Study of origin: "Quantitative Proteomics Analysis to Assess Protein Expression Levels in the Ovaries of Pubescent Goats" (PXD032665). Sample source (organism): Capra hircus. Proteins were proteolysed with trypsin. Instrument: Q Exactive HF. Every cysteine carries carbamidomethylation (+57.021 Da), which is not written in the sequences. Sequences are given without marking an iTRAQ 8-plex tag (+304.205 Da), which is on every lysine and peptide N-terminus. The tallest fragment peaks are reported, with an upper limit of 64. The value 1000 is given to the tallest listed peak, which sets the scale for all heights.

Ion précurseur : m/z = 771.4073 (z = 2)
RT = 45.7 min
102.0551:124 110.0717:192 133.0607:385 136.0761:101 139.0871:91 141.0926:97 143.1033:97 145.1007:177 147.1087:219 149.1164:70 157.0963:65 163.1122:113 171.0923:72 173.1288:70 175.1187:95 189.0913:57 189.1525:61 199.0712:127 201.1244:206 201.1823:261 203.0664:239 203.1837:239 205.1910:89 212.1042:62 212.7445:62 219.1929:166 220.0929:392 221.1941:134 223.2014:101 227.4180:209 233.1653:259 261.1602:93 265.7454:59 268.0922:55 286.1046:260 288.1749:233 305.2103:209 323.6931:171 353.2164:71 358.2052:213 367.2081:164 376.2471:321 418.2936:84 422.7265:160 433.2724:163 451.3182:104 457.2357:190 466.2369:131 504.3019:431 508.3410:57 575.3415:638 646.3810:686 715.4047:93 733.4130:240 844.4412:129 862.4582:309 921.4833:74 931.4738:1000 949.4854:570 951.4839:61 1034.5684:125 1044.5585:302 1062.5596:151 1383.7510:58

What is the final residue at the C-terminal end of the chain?
Asparagine, symbol N.

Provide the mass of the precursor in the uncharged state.
1540.800 Da, obtained as 2 × (m/z − 1.00728).

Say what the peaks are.
133.0607	y1 +N
220.0929	y2 +S
376.2471	b1 +A
433.2724	b2 +G
504.3019	b3 +A
575.3415	b4 +A
646.3810	b5 +A
733.4130	b6 +S
862.4582	b7 +E
949.4854	b8 +S
1062.5596	b9 +L
203.0664	y2-NH3
715.4047	b6-H2O
844.4412	b7-H2O
931.4738	b8-H2O
1044.5585	b9-H2O
173.1288	int SL-CO
201.1244	int SL
233.1653	int LF-CO
261.1602	int LF
102.0551	immonium E
305.2103	intact tag

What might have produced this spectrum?
AGAAASESLFISN (99%)

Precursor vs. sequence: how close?
Error in ppm: -2.6 (calculated m/z 771.4093).

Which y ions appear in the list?
y1 and y2.

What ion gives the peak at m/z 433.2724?
m/z 433.2724 = b2; the first 2 residues (AG), charge 1+.